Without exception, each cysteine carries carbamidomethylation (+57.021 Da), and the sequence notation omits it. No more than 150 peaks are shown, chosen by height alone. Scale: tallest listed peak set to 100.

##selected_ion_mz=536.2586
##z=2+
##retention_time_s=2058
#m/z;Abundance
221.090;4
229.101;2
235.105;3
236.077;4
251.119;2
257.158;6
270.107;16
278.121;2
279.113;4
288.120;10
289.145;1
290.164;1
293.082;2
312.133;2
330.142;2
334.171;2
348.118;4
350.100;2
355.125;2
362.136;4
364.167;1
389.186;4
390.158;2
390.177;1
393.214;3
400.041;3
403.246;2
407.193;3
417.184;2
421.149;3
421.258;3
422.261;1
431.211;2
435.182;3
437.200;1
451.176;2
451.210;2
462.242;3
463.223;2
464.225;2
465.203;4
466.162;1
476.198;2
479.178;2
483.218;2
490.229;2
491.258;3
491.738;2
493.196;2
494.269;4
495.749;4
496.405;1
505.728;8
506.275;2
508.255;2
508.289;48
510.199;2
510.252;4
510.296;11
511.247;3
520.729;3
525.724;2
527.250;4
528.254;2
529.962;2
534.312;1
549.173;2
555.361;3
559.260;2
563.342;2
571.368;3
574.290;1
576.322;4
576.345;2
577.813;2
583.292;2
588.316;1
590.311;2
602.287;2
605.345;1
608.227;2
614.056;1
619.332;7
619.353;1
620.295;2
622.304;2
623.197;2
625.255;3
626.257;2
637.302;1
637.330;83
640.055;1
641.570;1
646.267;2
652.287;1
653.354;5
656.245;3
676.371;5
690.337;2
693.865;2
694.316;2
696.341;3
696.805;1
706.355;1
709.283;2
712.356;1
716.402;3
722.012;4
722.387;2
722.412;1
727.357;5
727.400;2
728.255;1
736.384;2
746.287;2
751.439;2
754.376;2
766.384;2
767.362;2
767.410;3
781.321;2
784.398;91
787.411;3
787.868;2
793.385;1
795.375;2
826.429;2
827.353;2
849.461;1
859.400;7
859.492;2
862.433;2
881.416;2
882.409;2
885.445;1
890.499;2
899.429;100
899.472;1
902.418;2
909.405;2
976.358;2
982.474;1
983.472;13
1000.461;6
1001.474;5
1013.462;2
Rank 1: ATDFESFVR, 0.99
Molecular formula: C48H70N12O16
Calculated monoisotopic mass: 1070.5033 Da
Intensity explained: 57%
Bond coverage: 6 of 8
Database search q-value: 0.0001
Source protein: TetR-family transcriptional regulator (CCNA_00811, A0A0H3C7V1)
Species: Caulobacter vibrioides
Order not fixed by the main ion series: F7-R9
Peak labels:
ion	m/z
y3	421.258
y4	508.289
y5	637.330
y6	784.398
y7	899.429
y8	1000.461
b3	288.120
b4	435.182
y2-NH3	257.158
y3-H2O	403.246
y4-NH3	491.258
y5-NH3	620.295
y6-H2O	766.384
y6-NH3	767.362
y7-H2O	881.416
y7-NH3	882.409
y8-H2O	982.474
y8-H2O(2+)	491.738
b3-H2O	270.107
b4-H2O	417.184
a4	407.193
parent-H2O(2+)	527.250
internal ESFV	463.223
internal DFES	479.178
internal TDFE	493.196
y3 iso1	422.261

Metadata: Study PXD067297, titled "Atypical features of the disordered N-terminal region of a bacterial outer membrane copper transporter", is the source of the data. Material from Caulobacter vibrioides NA1000 was analysed. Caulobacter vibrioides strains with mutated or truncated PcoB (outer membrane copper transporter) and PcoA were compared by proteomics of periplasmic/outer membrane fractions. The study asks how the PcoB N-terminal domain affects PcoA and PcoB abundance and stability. Experimental condition: strain: NA1000; medium: PYE. The proteins had been digested by trypsin. The mass spectrometer used for acquisition was timsTOF Pro.